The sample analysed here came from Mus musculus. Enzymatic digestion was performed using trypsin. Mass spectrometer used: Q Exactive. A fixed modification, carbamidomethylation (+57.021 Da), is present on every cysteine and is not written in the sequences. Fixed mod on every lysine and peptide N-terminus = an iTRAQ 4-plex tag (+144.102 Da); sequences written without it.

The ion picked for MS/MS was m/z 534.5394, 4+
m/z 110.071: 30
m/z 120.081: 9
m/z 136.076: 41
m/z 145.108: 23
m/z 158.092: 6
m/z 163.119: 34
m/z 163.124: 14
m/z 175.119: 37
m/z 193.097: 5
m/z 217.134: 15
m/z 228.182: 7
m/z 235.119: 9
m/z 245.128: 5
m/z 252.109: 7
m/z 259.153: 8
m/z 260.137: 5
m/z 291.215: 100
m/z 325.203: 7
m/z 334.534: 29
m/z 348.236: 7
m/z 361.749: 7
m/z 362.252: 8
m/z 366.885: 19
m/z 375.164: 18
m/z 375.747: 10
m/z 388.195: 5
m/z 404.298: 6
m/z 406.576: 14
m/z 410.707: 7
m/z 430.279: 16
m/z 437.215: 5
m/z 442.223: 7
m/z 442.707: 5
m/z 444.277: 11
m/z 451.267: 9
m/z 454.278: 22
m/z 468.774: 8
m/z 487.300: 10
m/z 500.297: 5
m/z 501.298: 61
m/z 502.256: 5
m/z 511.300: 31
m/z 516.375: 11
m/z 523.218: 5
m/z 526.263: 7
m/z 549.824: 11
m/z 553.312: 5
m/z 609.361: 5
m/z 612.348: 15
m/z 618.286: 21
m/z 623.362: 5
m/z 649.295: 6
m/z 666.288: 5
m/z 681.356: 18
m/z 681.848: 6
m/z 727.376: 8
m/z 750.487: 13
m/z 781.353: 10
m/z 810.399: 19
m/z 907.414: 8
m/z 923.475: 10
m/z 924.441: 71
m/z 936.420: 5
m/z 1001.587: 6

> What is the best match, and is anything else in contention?
VKPHHNPFYDTGYK
Confidence: very strong, 99%

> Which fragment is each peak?
imm. H	110.07
imm. F	120.08
imm. Y	136.08
whole tag	145.11
int. PF-CO	217.13
int. PH	235.12
int. PF	245.13
int. HN	252.11
y(1)	291.22
b(6)+++	334.53
b(7)+++	366.89
b(4)++	375.75
b(5)++	444.28
y(2)	454.28
b(6)++	501.30
y(3)	511.30
b(2)	516.38
int. PFYD	523.22
b(7)++	549.82
y(4)	612.35
b(8)++	623.36
y(5)	727.38
b(4)	750.49
b(6)	1001.59

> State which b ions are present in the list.
b2, b4, b5, b6, b7 and b8.

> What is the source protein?
Predicted gene 7073 (Gm7073, E9QAS1), residues 283 to 296.

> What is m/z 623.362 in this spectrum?
The annotation at m/z 623.362 is b(8)++, which stands for the first 8 residues (VKPHHNPF), charge 2+.

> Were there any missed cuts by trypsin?
It has none.